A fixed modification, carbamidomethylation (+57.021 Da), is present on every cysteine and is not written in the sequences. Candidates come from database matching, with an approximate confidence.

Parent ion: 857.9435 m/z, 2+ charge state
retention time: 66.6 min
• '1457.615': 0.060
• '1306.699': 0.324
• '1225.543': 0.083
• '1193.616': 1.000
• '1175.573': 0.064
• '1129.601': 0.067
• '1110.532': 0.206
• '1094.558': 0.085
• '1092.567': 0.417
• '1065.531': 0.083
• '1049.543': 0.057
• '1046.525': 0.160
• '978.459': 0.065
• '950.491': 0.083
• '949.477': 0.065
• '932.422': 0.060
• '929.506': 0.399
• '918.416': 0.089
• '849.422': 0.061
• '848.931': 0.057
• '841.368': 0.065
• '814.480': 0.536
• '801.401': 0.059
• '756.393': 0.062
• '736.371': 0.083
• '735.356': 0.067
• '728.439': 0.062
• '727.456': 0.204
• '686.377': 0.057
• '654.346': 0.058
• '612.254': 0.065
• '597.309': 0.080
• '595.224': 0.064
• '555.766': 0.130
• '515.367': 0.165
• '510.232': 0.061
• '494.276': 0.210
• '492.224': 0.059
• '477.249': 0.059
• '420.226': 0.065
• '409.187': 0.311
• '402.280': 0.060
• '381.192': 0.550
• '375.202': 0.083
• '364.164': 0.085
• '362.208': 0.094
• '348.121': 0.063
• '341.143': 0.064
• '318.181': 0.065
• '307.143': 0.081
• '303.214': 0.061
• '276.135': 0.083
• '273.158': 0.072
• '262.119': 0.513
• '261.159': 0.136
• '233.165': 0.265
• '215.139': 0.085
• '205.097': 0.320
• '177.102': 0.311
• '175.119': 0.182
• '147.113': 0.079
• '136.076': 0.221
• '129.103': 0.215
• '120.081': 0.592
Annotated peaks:
imm F 120.081
y1-18 129.103
imm Y 136.076
y1 147.113
a2 177.102
b2 205.097
int IT 215.139
int FI-28 233.165
int FI 261.159
b3 262.119
y2 303.214
int GFI 318.181
int FIT 362.208
a4 381.192
y3 402.280
b4 409.187
y4 515.367
y10^2 597.309
y7 814.480
p-18^2 848.931
p-17^2 849.422
y8 929.506
y9 1092.567
y10 1193.616
y11 1306.699
Putative peptide: GFGFITYDSPDIVRK, 0.99
Chemical formula: C80H119N19O23
Monoisotopic mass: 1713.8726 Da
Precursor error: -0.1 ppm
Cleavages seen: 11 of 14
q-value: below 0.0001
Species: Ectocarpus siliculosus
Precursor neutral mass: 1713.872 Da

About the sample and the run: This one is from Ectocarpus siliculosus. Conditions of this sample: strain: Ec32; material: histones from isolated nuclei; extract: acid-extracted histones, SDS-PAGE gel band, protease digest. Protein digestion was performed with trypsin. Acquired on Q Exactive HF-X with HCD.